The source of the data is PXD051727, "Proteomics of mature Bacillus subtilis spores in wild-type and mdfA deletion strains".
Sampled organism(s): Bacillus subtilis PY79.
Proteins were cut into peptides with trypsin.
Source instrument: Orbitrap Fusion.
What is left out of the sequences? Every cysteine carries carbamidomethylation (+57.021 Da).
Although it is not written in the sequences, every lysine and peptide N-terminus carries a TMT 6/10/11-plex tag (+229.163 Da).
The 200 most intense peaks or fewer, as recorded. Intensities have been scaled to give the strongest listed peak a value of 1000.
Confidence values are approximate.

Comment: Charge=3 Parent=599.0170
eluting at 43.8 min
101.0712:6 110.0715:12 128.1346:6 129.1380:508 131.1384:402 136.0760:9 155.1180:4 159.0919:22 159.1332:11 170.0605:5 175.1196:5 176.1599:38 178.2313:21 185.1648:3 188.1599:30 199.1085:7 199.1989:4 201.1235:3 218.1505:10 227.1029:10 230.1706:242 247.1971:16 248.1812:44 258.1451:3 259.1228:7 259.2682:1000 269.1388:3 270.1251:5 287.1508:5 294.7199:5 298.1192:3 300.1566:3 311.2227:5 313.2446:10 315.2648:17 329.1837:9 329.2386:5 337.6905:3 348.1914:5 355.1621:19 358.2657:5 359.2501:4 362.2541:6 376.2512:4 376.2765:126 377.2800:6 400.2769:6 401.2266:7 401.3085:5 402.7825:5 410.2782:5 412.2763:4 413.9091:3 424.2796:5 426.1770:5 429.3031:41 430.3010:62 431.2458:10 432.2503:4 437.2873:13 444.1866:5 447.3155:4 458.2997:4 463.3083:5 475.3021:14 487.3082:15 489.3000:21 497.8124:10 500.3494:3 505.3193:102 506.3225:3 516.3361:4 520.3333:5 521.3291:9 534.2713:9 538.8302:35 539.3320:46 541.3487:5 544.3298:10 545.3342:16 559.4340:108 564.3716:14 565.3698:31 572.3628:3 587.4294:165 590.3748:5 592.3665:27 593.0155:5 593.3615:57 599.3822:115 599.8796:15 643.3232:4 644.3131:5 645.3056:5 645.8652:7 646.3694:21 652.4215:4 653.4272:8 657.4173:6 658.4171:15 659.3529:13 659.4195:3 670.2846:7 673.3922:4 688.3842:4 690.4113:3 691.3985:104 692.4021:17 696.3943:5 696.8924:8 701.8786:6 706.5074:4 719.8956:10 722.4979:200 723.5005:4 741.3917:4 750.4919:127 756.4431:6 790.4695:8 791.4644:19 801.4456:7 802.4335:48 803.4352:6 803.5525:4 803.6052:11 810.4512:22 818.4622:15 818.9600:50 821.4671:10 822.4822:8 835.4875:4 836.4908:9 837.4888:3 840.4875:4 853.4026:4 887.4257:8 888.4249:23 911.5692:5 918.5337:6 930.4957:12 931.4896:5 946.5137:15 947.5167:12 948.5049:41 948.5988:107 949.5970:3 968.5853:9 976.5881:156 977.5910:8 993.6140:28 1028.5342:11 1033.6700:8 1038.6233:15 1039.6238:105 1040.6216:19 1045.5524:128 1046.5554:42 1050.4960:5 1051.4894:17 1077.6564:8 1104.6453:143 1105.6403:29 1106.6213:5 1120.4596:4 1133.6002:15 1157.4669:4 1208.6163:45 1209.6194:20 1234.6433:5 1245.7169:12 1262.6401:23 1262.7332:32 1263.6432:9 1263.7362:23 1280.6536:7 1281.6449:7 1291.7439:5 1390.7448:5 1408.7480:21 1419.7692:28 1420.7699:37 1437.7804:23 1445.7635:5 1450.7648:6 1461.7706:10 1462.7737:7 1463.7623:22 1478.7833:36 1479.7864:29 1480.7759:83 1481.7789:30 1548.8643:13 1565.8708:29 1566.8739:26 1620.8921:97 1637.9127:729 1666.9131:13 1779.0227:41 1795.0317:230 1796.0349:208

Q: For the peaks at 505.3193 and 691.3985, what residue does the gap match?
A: The gap is 186.0792, which matches tryptophan (W), residue mass 186.0793.

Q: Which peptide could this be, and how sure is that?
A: KYPEQWEK
Est. probability: 99%

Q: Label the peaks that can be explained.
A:
* 376.2765 = y(1)
* 505.3193 = y(2)
* 691.3985 = y(3)
* 948.5049 = y(5)
* 1045.5524 = y(6)
* 1208.6163 = y(7)
* 587.4294 = b(1)
* 750.4919 = b(2)
* 424.2796 = b(3)(2+)
* 976.5881 = b(4)
* 1104.6453 = b(5)
* 645.8652 = b(6)(2+)
* 1419.7692 = b(7)
* 358.2657 = y(1)-H2O
* 359.2501 = y(1)-NH3
* 487.3082 = y(2)-H2O
* 673.3922 = y(3)-H2O
* 337.6905 = y(3)-NH3(2+)
* 801.4456 = y(4)-H2O
* 802.4335 = y(4)-NH3
* 401.2266 = y(4)-H2O(2+)
* 930.4957 = y(5)-H2O
* 1028.5342 = y(6)-NH3
* 701.8786 = b(7)-NH3(2+)
* 559.4340 = a(1)
* 722.4979 = a(2)
* 948.5988 = a(4)
* 593.0155 = precursor-H2O(3+)
* 1795.0317 = precursor
* 355.1621 = internal-PEQ
* 426.1770 = internal-EQW-H2O
* 444.1866 = internal-EQW
* 670.2846 = internal-PEQWE
* 101.0712 = imm. Q
* 136.0760 = imm. Y
* 159.0919 = imm. W
* 230.1706 = whole tag
* 128.1346 = reporter
* 129.1380 = reporter
* 131.1384 = reporter
* 377.2800 = y(1) 13C
* 506.3225 = y(2) 13C
* 692.4021 = y(3) 13C
* 723.5005 = a(2) 13C
* 803.4352 = y(4)-NH3 13C
* 949.5970 = a(4) 13C
* 977.5910 = b(4) 13C
* 1046.5554 = y(6) 13C
* 1105.6403 = b(5) 13C
* 1209.6194 = y(7) 13C
* 1420.7699 = b(7) 13C
* 1796.0349 = precursor 13C
Likely also present: GGSIIYK, 2+, precursor 598.38. Ions: b(3) 431.2458, b(4) 544.3298, y(3) 652.4215, b(5) 657.4173